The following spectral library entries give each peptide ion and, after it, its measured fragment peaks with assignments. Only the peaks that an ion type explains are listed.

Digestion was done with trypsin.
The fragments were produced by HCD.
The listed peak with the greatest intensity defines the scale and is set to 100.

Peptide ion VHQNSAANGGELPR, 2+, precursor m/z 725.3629
175.118 4 y1
209.139 21 a2
237.134 96 b2
243.109 4 int(QN)
255.144 4 y2-NH3
266.126 6 int(HQ)
272.171 14 y2
365.192 30 b3
385.256 8 y3
598.294 16 y12-H2O 2+
628.349 8 y6
667.320 8 y13-NH3 2+
675.823 55 y13 2+
708.344 16 b7
716.854 16 parent-NH3 2+
742.387 19 y7
813.424 24 y8
884.459 23 y9
971.480 29 y10
1068.499 5 y11-NH3
1085.532 58 y11
1195.578 7 y12-H2O
1196.571 31 y12-NH3
1213.592 100 y12
Confidence: 0.99

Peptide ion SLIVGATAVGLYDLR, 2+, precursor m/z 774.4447
173.128 35 a2
175.119 28 y1
183.113 7 b2-H2O
185.165 7 int(IV-CO)
201.123 69 b2
213.159 8 int(IV)
228.135 8 int(VGA)
288.202 64 y2
301.152 6 int(GATA)
314.206 44 b3
736.398 41 y6
835.466 30 y7
906.501 24 y8
1007.551 37 y9
1078.595 10 y10
1135.610 100 y11
1234.667 59 y12
Confidence: 0.99

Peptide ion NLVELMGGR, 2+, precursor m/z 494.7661
158.092 5 y1-NH3
175.119 31 y1
200.139 91 a2
201.123 20 int(VE-CO)
228.134 31 b2
229.118 6 int(VE)
232.141 3 y2
272.135 5 y3-NH3
289.161 14 y3
327.203 19 b3
420.202 25 y4
533.288 39 y5
662.330 100 y6
761.394 86 y7
Confidence: 0.99

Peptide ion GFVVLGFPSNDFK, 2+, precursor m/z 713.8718
147.112 7 y1
157.097 3 int(PS-CO)
171.149 7 int(VV-CO)
177.102 27 a2
185.092 8 int(PS)
185.165 6 int(VL-CO)
199.144 3 int(VV)
205.097 56 b2
213.160 3 int(VL)
270.181 7 int(VLG)
294.182 13 y2
304.165 91 b3
318.182 11 int(LGF)
375.239 9 a4
403.235 21 b4
409.207 3 y3
414.162 38 int(PSND)
523.249 3 y4
561.233 8 int(PSNDF)
610.286 5 y5
689.329 9 y6-H2O
690.314 12 y6-NH3
707.335 100 y6
854.401 20 y7
911.425 67 y8
1007.481 3 y9-NH3
1024.510 41 y9
1123.579 16 y10
Confidence: 0.99